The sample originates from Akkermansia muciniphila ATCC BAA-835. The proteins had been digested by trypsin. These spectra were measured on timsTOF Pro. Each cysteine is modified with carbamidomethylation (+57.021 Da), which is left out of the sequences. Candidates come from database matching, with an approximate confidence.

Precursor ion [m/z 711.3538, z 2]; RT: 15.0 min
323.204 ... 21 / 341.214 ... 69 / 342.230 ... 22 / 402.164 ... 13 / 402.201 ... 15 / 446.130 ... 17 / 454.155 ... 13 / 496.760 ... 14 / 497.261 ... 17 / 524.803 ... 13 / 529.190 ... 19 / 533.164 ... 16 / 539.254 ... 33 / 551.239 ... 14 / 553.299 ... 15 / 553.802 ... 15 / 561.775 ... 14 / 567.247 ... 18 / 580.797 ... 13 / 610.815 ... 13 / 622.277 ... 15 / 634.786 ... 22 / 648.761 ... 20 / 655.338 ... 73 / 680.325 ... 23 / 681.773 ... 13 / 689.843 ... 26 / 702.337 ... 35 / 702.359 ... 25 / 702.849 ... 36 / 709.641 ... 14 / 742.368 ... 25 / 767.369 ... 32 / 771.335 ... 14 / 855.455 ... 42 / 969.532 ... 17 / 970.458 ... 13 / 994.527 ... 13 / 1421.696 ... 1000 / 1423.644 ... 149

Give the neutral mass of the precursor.
M = (m/z − 1.00728) × 2 = 1420.693 Da.

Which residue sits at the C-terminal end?
Lysine (K).

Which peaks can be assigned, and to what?
y3-18: 323.204
y3: 341.214
y9^2+: 496.760
y9^2+ isotope: 497.261
a6: 539.254
y10^2+: 553.299
y10^2+ isotope: 553.802
b6: 567.247
y11^2+: 610.815
y6: 655.338
b7: 680.325
parent-18^2+: 702.337
parent-17^2+: 702.849
y7: 742.368
b8: 767.369
y8: 855.455
parent: 1421.696

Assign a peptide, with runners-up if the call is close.
GGSDLHLSEGQPPK
Certainty: near certain, 99%

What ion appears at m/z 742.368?
For m/z 742.368, the assignment is y7: the last 7 residues (SEGQPPK), charge 1+.

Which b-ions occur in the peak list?
b6, b7 and b8.